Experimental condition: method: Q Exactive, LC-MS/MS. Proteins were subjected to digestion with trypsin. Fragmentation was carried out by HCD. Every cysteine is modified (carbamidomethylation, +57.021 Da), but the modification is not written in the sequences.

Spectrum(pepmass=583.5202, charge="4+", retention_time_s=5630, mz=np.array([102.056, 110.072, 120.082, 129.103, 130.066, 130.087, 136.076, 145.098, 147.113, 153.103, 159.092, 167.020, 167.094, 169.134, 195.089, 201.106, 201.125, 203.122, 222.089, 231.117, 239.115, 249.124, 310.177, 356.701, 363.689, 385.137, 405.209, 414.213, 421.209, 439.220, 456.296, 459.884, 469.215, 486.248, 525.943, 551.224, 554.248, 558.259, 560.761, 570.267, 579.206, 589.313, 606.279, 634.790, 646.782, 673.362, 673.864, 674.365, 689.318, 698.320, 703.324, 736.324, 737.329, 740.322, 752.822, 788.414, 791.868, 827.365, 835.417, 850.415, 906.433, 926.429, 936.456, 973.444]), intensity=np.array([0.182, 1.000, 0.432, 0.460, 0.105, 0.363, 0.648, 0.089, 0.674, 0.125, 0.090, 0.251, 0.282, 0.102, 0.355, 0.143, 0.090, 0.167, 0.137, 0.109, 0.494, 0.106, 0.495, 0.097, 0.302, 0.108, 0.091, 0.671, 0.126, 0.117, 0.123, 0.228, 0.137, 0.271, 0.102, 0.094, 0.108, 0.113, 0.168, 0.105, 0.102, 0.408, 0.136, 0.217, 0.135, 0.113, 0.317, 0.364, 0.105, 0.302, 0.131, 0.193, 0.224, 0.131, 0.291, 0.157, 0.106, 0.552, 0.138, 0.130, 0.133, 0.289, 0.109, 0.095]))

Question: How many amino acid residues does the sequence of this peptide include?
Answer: Length: 20 residues.

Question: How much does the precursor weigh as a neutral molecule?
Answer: Neutral mass: 2330.052 Da; formula: (m/z − 1.00728) × 4.

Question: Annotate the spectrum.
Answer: 147.11 y1 +K | 310.18 y2 +Y | 439.22 y3 +E | 554.25 y4 +D | 740.32 y5 +W | 827.37 y6 +S | 926.43 y7 +V | 560.76 y9++ +GH | 646.78 y11++ +GD | 752.82 y13++ +PD | 973.44 y17++ | 698.32 y18+++ +F | 558.26 y19++++ +H | 239.12 b2 +TH | 356.70 b6++ | 414.21 b7++ +D | 606.28 b11++ | 634.79 b12++ +G | 703.32 b13++ +H | 469.22 b13+++ | 129.10 y1-H2O | 130.09 y1-NH3 | 421.21 y3-H2O | 405.21 b7-H2O++ | 167.09 int GH-CO | 195.09 int GH | 385.14 int DPDG | 102.06 E immonium | 110.07 H immonium | 120.08 F immonium | 136.08 Y immonium | 159.09 W immonium

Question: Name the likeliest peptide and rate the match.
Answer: THFRAVDPDGDGHVSWDEYK
Est. probability: 99%